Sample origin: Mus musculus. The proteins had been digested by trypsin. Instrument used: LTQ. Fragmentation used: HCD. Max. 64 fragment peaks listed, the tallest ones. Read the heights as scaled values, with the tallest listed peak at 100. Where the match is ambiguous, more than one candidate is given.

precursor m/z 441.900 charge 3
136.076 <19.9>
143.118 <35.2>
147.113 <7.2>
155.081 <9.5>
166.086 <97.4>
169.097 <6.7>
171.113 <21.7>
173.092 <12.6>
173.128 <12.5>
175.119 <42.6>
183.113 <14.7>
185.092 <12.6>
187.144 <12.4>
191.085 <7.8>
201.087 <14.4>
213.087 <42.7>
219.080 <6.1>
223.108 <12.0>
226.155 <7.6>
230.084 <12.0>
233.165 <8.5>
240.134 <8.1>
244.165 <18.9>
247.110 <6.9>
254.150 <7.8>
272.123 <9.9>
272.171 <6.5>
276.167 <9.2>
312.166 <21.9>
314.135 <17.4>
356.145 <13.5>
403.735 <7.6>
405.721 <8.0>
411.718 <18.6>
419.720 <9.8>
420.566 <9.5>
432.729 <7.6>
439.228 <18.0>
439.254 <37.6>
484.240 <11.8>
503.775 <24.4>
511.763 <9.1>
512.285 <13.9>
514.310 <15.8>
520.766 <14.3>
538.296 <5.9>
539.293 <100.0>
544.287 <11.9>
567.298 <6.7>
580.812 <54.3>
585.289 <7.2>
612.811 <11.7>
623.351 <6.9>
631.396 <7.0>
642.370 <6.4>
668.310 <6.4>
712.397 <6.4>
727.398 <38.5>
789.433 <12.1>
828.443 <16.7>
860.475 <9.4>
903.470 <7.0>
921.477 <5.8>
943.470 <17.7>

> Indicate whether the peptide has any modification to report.
Yes. Reportable: oxidation on M2.

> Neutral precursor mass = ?
From (m/z − 1.00728) × 3 we get 1322.678 Da.

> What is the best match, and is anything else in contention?
VM(ox)AEAFQSLRR
Reliability: 0.99

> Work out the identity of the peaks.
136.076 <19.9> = none
143.118 <35.2> = none
147.113 <7.2> = none
155.081 <9.5> = none
166.086 <97.4> = none
169.097 <6.7> = none
171.113 <21.7> = none
173.092 <12.6> = none
173.128 <12.5> = none
175.119 <42.6> = y1
183.113 <14.7> = b2-64
185.092 <12.6> = none
187.144 <12.4> = none
191.085 <7.8> = none
201.087 <14.4> = none
213.087 <42.7> = none
219.080 <6.1> = none
223.108 <12.0> = none
226.155 <7.6> = none
230.084 <12.0> = none
233.165 <8.5> = none
240.134 <8.1> = none
244.165 <18.9> = none
247.110 <6.9> = b2
254.150 <7.8> = b3-64
272.123 <9.9> = AEA internal
272.171 <6.5> = none
276.167 <9.2> = none
312.166 <21.9> = none
314.135 <17.4> = none
356.145 <13.5> = none
403.735 <7.6> = y6(2+)
405.721 <8.0> = none
411.718 <18.6> = none
419.720 <9.8> = none
420.566 <9.5> = prec-64(3+)
432.729 <7.6> = none
439.228 <18.0> = none
439.254 <37.6> = y7(2+)
484.240 <11.8> = none
503.775 <24.4> = y8(2+)
511.763 <9.1> = none
512.285 <13.9> = none
514.310 <15.8> = y4-17
520.766 <14.3> = none
538.296 <5.9> = none
539.293 <100.0> = y9(2+)
544.287 <11.9> = none
567.298 <6.7> = none
580.812 <54.3> = y10-64(2+)
585.289 <7.2> = none
612.811 <11.7> = y10(2+)
623.351 <6.9> = none
631.396 <7.0> = none
642.370 <6.4> = y5-17
668.310 <6.4> = none
712.397 <6.4> = none
727.398 <38.5> = none
789.433 <12.1> = y6-17
828.443 <16.7> = none
860.475 <9.4> = y7-17
903.470 <7.0> = none
921.477 <5.8> = none
943.470 <17.7> = none

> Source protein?
Glutamate receptor 1 (Gria1, P23818), residues 299 to 309.

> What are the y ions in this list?
y1, y6, y7, y8, y9 and y10.